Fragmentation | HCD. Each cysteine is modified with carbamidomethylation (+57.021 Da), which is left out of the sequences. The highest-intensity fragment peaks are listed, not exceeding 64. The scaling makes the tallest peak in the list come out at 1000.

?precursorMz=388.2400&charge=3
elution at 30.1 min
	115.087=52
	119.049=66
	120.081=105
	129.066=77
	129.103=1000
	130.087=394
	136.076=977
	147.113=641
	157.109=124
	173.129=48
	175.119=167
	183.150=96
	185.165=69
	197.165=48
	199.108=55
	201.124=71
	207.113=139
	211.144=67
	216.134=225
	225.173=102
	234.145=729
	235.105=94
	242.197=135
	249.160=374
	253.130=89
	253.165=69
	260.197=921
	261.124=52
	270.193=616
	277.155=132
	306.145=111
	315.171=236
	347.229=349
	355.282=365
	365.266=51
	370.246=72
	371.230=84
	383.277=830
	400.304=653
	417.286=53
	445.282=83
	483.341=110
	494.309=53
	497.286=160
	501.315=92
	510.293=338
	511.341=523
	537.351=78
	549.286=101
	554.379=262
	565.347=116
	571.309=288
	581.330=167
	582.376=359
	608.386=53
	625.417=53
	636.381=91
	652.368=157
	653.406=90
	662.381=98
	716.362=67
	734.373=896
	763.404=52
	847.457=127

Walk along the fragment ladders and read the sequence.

The uncharged mass of the precursor at m/z 388.2400 (3+) is 1161.698 Da.

y ladder from the C-terminus, baseline water + proton = 19.018:
y1 147.113: +128.095 = K
y2 234.145: +87.032 = S
y3 347.229: +113.084 = L/I
y4 510.293: +163.064 = Y
y5 581.330: +71.037 = A
y6 652.368: +71.038 = A
Difference between MH+ and the last y ion: 510.34 = a gap that this step does not resolve

b ions in order from the N-terminus, measured from a proton (1.007):
b2 270.193: +269.186 = a gap consistent with L/I + R
b3 383.277: +113.084 = L/I
b4 511.341: +128.064 = Q
b5 582.376: +71.035 = A
b6 653.406: +71.030 = A

These steps get as far as (269.186 Da)LQAAYLSK, leaving the gaps open. Leu and Ile weigh the same, so both are written L.

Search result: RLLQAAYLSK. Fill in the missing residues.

269.186 = RL (calculated 269.185)
Calculated mass 1161.687 Da; observed 1161.698 Da.

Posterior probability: 90%
Identified fragments: [(129.103, "y1-H2O"), (136.076, "Y immonium"), (383.277, "b3"), (234.145, "y2"), (147.113, "y1"), (270.193, "b2"), (511.341, "b4"), (130.087, "y1-NH3"), (249.160, "YL-CO internal"), (355.282, "a3"), (582.376, "b5"), (347.229, "y3"), (510.293, "y4"), (554.379, "a5"), (216.134, "y2-H2O"), (581.330, "y5"), (652.368, "y6"), (242.197, "a2"), (277.155, "YL internal"), (565.347, "b5-NH3"), (306.145, "AAY internal"), (483.341, "a4"), (636.381, "b6-NH3"), (653.406, "b6"), (201.124, "LS internal"), (253.165, "b2-NH3"), (494.309, "b4-NH3"), (625.417, "a6"), (763.404, "y7-NH3"), (365.266, "b3-H2O"), (173.129, "LS-CO internal")]